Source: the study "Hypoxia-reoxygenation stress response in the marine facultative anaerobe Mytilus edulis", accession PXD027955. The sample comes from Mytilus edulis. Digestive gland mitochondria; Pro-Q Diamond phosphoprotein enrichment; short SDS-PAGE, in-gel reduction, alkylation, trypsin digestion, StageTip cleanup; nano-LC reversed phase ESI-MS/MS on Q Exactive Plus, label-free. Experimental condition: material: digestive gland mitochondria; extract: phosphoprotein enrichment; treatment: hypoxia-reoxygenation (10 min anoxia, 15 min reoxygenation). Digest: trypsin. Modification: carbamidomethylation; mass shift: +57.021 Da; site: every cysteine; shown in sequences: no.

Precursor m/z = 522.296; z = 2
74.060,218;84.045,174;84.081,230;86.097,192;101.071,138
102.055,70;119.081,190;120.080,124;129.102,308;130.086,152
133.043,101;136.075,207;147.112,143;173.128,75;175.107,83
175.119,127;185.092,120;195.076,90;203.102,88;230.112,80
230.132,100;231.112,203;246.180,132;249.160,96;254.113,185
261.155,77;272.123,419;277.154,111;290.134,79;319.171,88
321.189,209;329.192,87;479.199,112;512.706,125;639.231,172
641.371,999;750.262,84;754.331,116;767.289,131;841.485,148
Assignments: a1 = 74.060; immonium K-NH3 = 84.081; immonium L/I = 86.097; a2 = 175.107; y1 = 175.119; b2-H2O = 185.092; b2 = 203.102; b3-H2O = 272.123; b3 = 290.134; y6++ = 321.189; y3 = 329.192; y6 = 641.371; y8 = 841.485
Call: TTSIPSKPGR [high]
Modifications: none
Explained intensity: 46%
Bonds covered: 5 of 9
Organism: Mytilus edulis
Measured neutral mass: 1042.577 Da